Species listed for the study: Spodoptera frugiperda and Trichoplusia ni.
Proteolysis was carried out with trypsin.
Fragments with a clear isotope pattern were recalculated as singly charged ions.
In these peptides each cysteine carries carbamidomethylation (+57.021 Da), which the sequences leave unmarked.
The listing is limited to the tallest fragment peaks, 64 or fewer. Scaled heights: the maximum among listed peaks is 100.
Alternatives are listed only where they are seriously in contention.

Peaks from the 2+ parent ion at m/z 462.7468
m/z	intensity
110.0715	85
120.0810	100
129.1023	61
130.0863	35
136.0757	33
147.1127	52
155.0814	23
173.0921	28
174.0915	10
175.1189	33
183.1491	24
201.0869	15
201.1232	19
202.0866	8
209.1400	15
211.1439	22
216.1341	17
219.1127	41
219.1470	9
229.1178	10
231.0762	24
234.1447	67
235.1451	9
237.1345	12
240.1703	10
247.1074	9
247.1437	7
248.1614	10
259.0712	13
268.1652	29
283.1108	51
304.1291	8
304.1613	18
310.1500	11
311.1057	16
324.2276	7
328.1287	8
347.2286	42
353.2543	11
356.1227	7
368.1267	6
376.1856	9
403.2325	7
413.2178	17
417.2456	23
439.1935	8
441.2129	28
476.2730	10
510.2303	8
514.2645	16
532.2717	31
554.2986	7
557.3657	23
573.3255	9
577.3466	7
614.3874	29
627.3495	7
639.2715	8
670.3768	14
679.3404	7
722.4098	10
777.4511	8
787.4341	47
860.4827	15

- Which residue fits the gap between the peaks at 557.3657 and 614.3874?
  The step is 57.0217; glycine (G) has residue mass 57.0215 and matches it.

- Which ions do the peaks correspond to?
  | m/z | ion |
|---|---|
| 147.1127 | y1 +K |
| 234.1447 | y2 +S |
| 347.2286 | y3 +I |
| 557.3657 | y5 +PI |
| 614.3874 | y6 +G |
| 777.4511 | y7 +Y |
| 311.1057 | b2 +M[Oxidation]Y |
| 368.1267 | b3 +G |
| 129.1023 | y1-H2O |
| 130.0863 | y1-NH3 |
| 216.1341 | y2-H2O |
| 247.1074 | b2-CH4SO |
| 304.1291 | b3-CH4SO |
| 514.2645 | b5-CH4SO |
| 627.3495 | b6-CH4SO |
| 283.1108 | a2 |
| 268.1652 | int GPI |
| 324.2276 | int PII |
| 136.0757 | Imm-Y |

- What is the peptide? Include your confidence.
  #1 M[Oxidation]YGPIISK 99%

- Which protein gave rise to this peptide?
  SFRICE_000182 (SFRICE_000182, A0A2H1W247, Spodoptera frugiperda), residues 421 to 428; the same sequence is also encoded elsewhere (other genes: 2).

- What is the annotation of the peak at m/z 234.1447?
  The signal at m/z 234.1447 corresponds to y2, namely the last 2 residues (SK), charge 1+.

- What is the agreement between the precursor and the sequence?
  The calculated value is m/z 462.7466, and the resulting error is +0.4 ppm.